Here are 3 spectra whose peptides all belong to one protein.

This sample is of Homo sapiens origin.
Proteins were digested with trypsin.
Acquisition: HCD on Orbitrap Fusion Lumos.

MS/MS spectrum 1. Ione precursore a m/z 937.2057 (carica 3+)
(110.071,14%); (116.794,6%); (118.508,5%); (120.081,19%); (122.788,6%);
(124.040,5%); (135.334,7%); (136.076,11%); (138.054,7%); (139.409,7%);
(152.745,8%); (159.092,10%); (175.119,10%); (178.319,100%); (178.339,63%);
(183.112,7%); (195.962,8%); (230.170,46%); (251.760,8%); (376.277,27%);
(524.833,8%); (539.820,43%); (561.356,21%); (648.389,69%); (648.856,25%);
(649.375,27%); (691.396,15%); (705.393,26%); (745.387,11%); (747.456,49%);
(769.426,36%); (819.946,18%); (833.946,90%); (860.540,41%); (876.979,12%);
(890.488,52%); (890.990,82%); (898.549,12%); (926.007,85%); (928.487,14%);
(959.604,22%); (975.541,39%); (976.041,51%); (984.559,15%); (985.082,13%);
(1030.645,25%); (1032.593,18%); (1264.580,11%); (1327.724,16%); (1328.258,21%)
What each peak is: y1 at 376.277; y3 at 561.356; y4 at 648.389; y5 at 747.456; y6 at 860.540; y7 at 959.604; y8 at 1030.645; b5++ at 539.820; b7++ at 648.856; b8++ at 705.393; b9++ at 769.426; b10++ at 833.946; b11++ at 890.488; b12++ at 926.007; b13++ at 975.541; immonium Y at 136.076; whole tag at 230.170; b11++ isotope at 890.990; b13++ isotope at 976.041
Peptide call: [+229.1629]-YVNK[+229.1629]DMSIQELAVLVSGQK[+229.1629]
Match probability: 99%

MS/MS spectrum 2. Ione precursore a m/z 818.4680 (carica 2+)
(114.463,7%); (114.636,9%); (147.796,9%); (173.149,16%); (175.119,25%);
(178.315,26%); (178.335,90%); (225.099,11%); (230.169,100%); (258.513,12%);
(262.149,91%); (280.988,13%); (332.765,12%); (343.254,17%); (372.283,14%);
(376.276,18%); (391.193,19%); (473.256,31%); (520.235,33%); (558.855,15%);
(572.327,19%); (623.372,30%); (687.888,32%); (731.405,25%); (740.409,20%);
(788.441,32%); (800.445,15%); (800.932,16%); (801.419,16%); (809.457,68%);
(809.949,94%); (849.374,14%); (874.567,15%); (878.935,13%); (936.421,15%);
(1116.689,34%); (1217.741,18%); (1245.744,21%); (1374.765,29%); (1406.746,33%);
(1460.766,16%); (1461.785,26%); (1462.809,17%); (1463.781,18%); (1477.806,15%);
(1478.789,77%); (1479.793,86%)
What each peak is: y1 at 175.119; y2 at 262.149; y3 at 391.193; y4 at 520.235; y7 at 849.374; y8 at 936.421; b1 at 343.254; b4 at 874.567; b6 at 1116.689; b6++ at 558.855; b7 at 1245.744; b7++ at 623.372; b8 at 1374.765; b8++ at 687.888; b9 at 1461.785; b9++ at 731.405; a7 at 1217.741; p-H2O++ at 809.457; p-NH3++ at 809.949; whole tag at 230.169
Peptide call: [+229.1629]-LK[+229.1629]SSLEEESR
Match probability: 99%

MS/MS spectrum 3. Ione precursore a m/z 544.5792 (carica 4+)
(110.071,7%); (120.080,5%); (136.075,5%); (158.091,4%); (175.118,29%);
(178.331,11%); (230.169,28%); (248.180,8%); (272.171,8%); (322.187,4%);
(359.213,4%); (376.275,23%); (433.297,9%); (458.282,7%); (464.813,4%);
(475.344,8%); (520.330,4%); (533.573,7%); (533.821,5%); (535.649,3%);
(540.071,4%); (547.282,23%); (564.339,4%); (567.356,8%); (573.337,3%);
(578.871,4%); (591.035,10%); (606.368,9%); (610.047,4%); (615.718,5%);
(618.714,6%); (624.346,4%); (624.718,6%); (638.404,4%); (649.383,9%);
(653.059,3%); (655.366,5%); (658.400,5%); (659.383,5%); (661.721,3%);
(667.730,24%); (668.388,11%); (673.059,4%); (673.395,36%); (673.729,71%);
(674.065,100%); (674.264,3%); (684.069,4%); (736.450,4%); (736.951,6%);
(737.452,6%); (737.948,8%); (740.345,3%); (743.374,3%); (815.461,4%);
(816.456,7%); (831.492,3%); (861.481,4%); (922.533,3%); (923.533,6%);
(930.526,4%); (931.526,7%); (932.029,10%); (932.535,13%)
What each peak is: y1 at 175.118; y5 at 547.282; y9++ at 624.346; y10+++ at 535.649; y11+++ at 573.337; y12+++ at 606.368; b1 at 359.213; b2 at 458.282; b4++ at 464.813; b6++ at 578.871; b9+++ at 567.356; b10+++ at 591.035; b11+++ at 624.718; b12+++ at 667.730; y1-NH3 at 158.091; p-H2O++++ at 540.071; whole tag at 230.169
Peptide call: [+229.1629]-EVLK[+229.1629]VEK[+229.1629]DAATER
Match probability: 99%

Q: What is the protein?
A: Periplakin (PPL, O60437).